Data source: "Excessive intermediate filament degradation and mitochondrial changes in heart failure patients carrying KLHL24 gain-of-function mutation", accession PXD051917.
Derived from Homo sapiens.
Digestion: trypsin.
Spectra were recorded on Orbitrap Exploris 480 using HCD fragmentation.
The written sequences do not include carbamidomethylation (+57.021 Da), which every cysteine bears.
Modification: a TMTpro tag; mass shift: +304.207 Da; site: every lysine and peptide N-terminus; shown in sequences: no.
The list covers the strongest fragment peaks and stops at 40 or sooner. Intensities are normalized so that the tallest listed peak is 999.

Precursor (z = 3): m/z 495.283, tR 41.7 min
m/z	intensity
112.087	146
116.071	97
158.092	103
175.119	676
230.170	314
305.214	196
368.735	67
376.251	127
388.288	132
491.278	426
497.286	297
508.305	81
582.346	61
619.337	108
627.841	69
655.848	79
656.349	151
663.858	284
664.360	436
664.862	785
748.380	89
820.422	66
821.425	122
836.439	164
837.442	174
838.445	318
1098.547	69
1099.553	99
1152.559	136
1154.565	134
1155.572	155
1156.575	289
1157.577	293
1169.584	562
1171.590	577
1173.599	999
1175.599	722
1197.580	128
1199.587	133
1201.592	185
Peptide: ADQEKER
How sure: secure
Mods: only the fixed ones
Chemical formula: C50[13C]14H108N14[15N]4O21
Matched intensity: 22%
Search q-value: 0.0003
Taxon: Homo sapiens
Order taken from the database: K5-E6
Peak labels:
112.087 Imm-R-NH3
158.092 y1-NH3
175.119 y1
305.214 intact tag
368.735 y3 2+
376.251 b1
491.278 b2
497.286 y5 2+
619.337 b3
748.380 b4